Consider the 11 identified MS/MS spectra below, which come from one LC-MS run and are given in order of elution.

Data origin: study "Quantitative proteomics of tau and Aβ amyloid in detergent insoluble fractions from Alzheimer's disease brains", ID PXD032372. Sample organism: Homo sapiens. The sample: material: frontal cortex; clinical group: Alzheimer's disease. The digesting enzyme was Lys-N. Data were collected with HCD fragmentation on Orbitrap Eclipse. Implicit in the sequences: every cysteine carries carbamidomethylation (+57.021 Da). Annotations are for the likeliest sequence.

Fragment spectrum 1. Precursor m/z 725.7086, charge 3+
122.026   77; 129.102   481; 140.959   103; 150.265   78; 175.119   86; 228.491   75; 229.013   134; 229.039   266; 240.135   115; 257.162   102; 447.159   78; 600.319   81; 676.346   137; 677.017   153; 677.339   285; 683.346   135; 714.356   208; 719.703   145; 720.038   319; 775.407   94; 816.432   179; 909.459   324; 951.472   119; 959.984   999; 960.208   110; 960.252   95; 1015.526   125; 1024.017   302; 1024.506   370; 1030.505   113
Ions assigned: 175.119 y(1), 240.135 b(2)-NH3, 257.162 b(2), 447.159 y(3)-NH3, 676.346 y(5), 719.703 precursor-H2O+++, 720.038 precursor-NH3+++, 775.407 y(6), 816.432 y(13)++, 909.459 y(15)++, 951.472 y(16)-NH3++, 959.984 y(16)++, 1024.017 y(17)++
Hits:
1. KQTGEKGRICNQVLVCER - 0.90
PTMs: only the fixed ones | Matched intensity: 51% | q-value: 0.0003 | Measured neutral mass: 2174.104 Da

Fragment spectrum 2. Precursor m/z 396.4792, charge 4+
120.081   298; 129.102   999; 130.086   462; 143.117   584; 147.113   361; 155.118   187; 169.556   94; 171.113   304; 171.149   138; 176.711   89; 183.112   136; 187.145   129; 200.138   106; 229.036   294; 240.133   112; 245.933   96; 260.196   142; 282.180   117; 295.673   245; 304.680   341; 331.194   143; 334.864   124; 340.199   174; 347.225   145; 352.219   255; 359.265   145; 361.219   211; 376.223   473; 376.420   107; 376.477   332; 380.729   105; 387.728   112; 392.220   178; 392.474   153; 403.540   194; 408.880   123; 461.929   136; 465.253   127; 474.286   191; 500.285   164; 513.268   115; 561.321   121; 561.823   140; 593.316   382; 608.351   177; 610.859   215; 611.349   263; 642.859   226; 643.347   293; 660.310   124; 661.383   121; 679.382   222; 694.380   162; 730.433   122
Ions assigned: 129.102 y(1)-H2O, 130.086 y(1)-NH3, 147.113 y(1), 183.112 b(2)-NH3, 200.138 b(2), 260.196 y(2), 282.180 b(3)-NH3, 359.265 y(3), 392.220 precursor-NH3++++, 392.474 precursor-NH3++++ isotope, 408.880 b(11)+++, 461.929 y(12)+++, 474.286 y(4), 500.285 y(8)++, 561.321 y(10)-CH4SO++, 561.823 y(10)-CH4SO++ isotope, 593.316 y(10)++, 611.349 y(5), 642.859 y(11)++
Hits:
1. KAVVGEKIM[+15.9949]HDVIK - 0.99
PTMs: oxidation on M9 | Matched intensity: 39% | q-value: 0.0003 | Measured neutral mass: 1581.888 Da

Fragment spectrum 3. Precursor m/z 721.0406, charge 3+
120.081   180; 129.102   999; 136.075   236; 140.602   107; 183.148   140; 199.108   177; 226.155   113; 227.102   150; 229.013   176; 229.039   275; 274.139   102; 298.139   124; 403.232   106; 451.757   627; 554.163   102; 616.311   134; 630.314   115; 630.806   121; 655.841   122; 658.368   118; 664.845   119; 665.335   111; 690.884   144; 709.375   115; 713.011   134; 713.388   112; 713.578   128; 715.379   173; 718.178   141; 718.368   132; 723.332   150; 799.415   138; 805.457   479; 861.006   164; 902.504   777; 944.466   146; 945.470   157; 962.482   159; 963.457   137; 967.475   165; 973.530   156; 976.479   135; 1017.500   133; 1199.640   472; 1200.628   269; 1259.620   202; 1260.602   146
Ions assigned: 120.081 F immonium, 136.075 Y immonium, 199.108 int(PE-CO), 226.155 int(PK), 227.102 int(PE), 298.139 int(PEA), 403.232 y(7)++, 451.757 y(8)++, 630.314 b(11)++, 715.379 precursor-NH3+++, 718.368 b(13)-H2O++, 799.415 b(7), 805.457 y(7), 902.504 y(8), 944.466 b(8)-H2O, 945.470 b(8)-H2O isotope, 962.482 b(8), 967.475 y(17)++, 973.530 y(9), 1199.640 y(11), 1259.620 b(11)
Hits:
1. KVECGPKYPEAPPSVRFVT - 0.90
PTMs: only the fixed ones | Matched intensity: 52% | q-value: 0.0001 | Measured neutral mass: 2160.100 Da

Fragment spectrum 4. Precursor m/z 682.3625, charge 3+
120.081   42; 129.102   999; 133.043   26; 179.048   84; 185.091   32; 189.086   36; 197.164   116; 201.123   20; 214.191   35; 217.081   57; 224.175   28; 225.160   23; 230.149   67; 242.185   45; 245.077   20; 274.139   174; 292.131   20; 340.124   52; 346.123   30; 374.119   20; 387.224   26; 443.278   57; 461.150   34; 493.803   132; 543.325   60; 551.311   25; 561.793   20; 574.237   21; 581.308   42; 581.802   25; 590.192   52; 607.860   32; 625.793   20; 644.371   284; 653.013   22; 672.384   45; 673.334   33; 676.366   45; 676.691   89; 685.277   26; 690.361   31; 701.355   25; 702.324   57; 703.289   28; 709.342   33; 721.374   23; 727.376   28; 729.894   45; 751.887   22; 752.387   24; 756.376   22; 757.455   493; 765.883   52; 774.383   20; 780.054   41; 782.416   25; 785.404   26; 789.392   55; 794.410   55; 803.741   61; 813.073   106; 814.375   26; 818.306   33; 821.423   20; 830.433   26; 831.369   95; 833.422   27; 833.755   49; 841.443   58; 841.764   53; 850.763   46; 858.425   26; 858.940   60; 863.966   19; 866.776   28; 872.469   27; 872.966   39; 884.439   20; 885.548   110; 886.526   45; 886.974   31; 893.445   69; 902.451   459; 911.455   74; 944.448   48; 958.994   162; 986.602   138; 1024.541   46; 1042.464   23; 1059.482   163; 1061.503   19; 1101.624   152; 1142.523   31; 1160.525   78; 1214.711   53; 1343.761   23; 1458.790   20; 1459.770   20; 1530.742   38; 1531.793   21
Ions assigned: 185.091 int(PS), 189.086 int(SE-CO), 201.123 int(IS), 214.191 a(2), 217.081 int(SE), 224.175 b(2)-H2O, 225.160 b(2)-NH3, 230.149 int(TK), 242.185 b(2), 245.077 int(ED), 274.139 y(3), 346.123 int(SEE), 374.119 int(EED), 387.224 y(4), 443.278 y(8)++, 461.150 int(SEED), 493.803 y(9)++, 543.325 y(5), 551.311 y(10)++, 607.860 y(11)++, 644.371 y(6), 672.384 y(12)++, 676.366 precursor-H2O+++, 676.691 precursor-NH3+++, 701.355 b(12)++, 702.324 b(6), 721.374 y(13)-NH3++, 729.894 y(13)++, 751.887 b(13)++, 752.387 b(13)++ isotope, 757.455 y(7), 785.404 y(14)-H2O++, 794.410 y(14)++, 821.423 b(14)-NH3++, 831.369 b(7), 858.940 y(15)++, 885.548 y(8), 893.445 y(16)-H2O++, 902.451 y(16)++, 944.448 b(8), 958.994 y(17)++, 986.602 y(9), 1042.464 b(9)-NH3, 1059.482 b(9), 1101.624 y(10), 1142.523 b(10)-H2O, 1160.525 b(10), 1214.711 y(11), 1343.761 y(12), 1458.790 y(13)
Hits:
1. KISEEDELDTKLTRIPSA - 0.99
PTMs: none | Matched intensity: 58% | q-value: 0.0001 | Measured neutral mass: 2044.066 Da

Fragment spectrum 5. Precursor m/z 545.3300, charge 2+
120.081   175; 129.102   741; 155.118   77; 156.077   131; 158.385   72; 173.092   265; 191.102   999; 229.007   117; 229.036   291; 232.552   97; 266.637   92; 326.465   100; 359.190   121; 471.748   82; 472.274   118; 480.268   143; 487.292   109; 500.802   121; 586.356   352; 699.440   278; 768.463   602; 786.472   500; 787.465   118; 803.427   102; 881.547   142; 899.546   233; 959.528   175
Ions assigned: 173.092 y(2)-H2O, 191.102 y(2), 359.190 int(VSTA), 487.292 b(5), 500.802 b(10)++, 586.356 b(6), 699.440 b(7), 768.463 b(8)-H2O, 786.472 b(8), 881.547 b(9)-H2O, 899.546 b(9)
Hits:
1. KVSTAVLSITA - 0.99
PTMs: none | Matched intensity: 59% | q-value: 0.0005 | Measured neutral mass: 1088.645 Da

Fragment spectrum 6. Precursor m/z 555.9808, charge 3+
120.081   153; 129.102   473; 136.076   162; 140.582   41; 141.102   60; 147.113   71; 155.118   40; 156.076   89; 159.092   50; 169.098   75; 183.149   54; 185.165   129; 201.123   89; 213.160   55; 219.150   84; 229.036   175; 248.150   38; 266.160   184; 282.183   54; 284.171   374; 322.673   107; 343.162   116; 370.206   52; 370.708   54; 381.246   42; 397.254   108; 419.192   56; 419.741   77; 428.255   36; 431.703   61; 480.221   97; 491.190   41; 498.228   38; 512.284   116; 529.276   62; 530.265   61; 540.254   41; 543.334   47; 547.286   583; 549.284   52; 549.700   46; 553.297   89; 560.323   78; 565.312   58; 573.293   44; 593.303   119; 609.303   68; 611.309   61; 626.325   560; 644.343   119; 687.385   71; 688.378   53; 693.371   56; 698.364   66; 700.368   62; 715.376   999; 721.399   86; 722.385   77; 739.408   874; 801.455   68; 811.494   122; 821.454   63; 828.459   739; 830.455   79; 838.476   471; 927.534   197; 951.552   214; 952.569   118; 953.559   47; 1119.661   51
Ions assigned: 120.081 F immonium, 129.102 y(1)-H2O, 141.102 int(PA-CO), 147.113 y(1), 169.098 int(PA), 185.165 int(LV-CO), 213.160 int(LV), 266.160 y(2)-H2O, 282.183 int(PAL), 284.171 y(2), 322.673 b(6)++, 343.162 int(LND), 370.206 y(6)++, 381.246 int(PALV), 397.254 y(3), 419.192 int(FVGD), 419.741 y(7)++, 480.221 int(NDIH), 512.284 y(4), 529.276 b(5)-H2O, 530.265 b(5)-NH3, 547.286 b(5), 560.323 y(10)++, 609.303 y(5)-NH3, 626.325 y(5), 644.343 b(6), 687.385 a(7), 715.376 b(7), 721.399 y(6)-H2O, 722.385 y(6)-NH3, 739.408 y(6), 821.454 y(7)-NH3, 828.459 b(8), 838.476 y(7), 927.534 b(9), 951.552 y(8)
Hits:
1. KFVGDPALVLNDIHK - 0.99
PTMs: none | Matched intensity: 77% | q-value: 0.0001 | Measured neutral mass: 1664.921 Da

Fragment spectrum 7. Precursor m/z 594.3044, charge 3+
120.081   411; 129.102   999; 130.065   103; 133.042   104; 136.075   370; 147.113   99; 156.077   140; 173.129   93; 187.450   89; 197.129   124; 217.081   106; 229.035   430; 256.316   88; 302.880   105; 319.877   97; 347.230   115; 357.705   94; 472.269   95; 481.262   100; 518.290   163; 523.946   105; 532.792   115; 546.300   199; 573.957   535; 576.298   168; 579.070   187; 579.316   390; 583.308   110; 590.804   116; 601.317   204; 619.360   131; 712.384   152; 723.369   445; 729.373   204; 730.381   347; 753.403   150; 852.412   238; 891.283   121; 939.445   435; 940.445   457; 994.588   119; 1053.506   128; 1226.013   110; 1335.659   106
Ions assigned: 120.081 F immonium, 129.102 y(1)-H2O, 147.113 y(1), 347.230 y(3), 472.269 b(4), 576.298 y(5), 583.308 b(5)-H2O, 590.804 y(10)++, 601.317 b(5), 723.369 y(6), 729.373 b(6), 852.412 y(7), 939.445 y(8), 940.445 y(8) isotope
Hits:
1. KETLEQLSEFNDSLK - 0.99
PTMs: none | Matched intensity: 45% | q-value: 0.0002 | Measured neutral mass: 1779.891 Da

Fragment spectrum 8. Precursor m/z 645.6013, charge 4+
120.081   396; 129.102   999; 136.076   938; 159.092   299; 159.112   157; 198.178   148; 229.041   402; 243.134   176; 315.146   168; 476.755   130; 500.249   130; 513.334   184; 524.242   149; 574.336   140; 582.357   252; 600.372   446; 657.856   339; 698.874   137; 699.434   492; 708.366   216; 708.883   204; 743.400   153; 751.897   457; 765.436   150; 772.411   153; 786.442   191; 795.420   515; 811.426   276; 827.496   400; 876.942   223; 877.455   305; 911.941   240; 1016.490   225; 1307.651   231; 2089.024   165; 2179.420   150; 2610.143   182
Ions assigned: 136.076 Y immonium, 159.092 W immonium, 243.134 y(2)-NH3, 315.146 int(WQ), 513.334 b(5), 574.336 y(4), 582.357 b(6)-H2O, 600.372 b(6), 657.856 y(11)++, 699.434 b(7), 743.400 y(13)-NH3++, 751.897 y(13)++, 795.420 y(14)++, 827.496 b(8), 876.942 y(15)++
Hits:
1. KSALLSVQYSSTSSDRPVVKWQL - 0.90
PTMs: none | Matched intensity: 49% | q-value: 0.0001 | Measured neutral mass: 2578.376 Da

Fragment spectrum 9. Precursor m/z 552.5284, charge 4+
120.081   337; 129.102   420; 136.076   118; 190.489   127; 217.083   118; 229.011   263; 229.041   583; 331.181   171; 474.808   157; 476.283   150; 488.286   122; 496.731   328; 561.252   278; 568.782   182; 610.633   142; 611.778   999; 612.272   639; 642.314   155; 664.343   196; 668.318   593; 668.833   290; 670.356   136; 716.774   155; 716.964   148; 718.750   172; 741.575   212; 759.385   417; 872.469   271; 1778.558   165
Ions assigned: 331.181 y(5)++, 496.731 y(8)++, 561.252 y(9)++, 611.778 y(10)++, 668.318 y(11)++, 759.385 b(7), 872.469 b(8)
Hits:
1. KSSLLDDLLTESEDMAQRR - 0.90
PTMs: none | Matched intensity: 38% | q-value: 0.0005 | Measured neutral mass: 2206.084 Da

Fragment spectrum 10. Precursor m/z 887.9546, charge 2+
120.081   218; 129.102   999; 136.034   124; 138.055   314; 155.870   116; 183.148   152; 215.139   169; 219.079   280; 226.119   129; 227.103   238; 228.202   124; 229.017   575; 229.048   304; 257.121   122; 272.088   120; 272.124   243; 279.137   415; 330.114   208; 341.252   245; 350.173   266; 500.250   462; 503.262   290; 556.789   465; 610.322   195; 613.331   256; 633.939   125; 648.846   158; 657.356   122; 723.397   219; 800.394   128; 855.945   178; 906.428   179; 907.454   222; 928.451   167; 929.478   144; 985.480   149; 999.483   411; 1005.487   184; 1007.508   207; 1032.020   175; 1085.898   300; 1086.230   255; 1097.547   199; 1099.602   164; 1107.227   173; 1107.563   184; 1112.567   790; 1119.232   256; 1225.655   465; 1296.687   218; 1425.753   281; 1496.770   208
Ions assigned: 215.139 y(2)-CH4SO, 272.124 int(AEA), 279.137 y(2), 350.173 y(3), 500.250 b(10)++, 503.262 b(5), 556.789 b(11)++, 610.322 int(PQAEAL), 613.331 b(12)++, 648.846 b(13)++, 928.451 b(9), 999.483 b(10), 1112.567 b(11), 1225.655 b(12), 1296.687 b(13), 1425.753 b(14), 1496.770 b(15)
Hits:
1. KGPGYPQAEALLAEAM[+15.9949]L - 0.99
PTMs: oxidation on M16 | Matched intensity: 41% | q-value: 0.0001 | Measured neutral mass: 1773.895 Da

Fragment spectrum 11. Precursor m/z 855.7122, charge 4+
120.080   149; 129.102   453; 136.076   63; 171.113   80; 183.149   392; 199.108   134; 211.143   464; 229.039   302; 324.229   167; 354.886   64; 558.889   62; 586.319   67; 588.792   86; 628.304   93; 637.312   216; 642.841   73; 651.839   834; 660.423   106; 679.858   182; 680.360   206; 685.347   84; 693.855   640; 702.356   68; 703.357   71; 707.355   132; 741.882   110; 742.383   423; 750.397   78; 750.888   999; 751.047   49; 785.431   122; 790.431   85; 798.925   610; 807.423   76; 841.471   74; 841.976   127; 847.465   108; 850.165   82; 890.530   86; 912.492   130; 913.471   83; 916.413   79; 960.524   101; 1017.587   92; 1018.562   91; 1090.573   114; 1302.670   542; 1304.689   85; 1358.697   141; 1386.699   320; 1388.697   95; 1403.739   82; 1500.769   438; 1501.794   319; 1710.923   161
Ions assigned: 171.113 int(PT-CO), 183.149 int(PI-CO), 199.108 int(PT), 211.143 int(PI), 324.229 int(IPI), 586.319 b(5), 588.792 b(10)++, 628.304 b(11)-H2O++, 637.312 b(11)++, 642.841 y(11)-H2O++, 651.839 y(11)++, 660.423 y(5), 685.347 b(12)-NH3++, 693.855 b(12)++, 702.356 y(12)++, 741.882 y(13)-H2O++, 742.383 b(13)++, 750.888 y(13)++, 798.925 b(14)++, 807.423 y(14)++, 890.530 y(7), 912.492 y(16)++, 960.524 b(17)++, 1017.587 y(18)++, 1090.573 y(9), 1302.670 y(11), 1386.699 b(12), 1403.739 y(12), 1500.769 y(13), 1710.923 y(15)
Hits:
1. KLTQDSRMESPIPILPLPTPDAETEKLIRM - 0.90
PTMs: none | Matched intensity: 70% | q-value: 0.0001 | Measured neutral mass: 3418.820 Da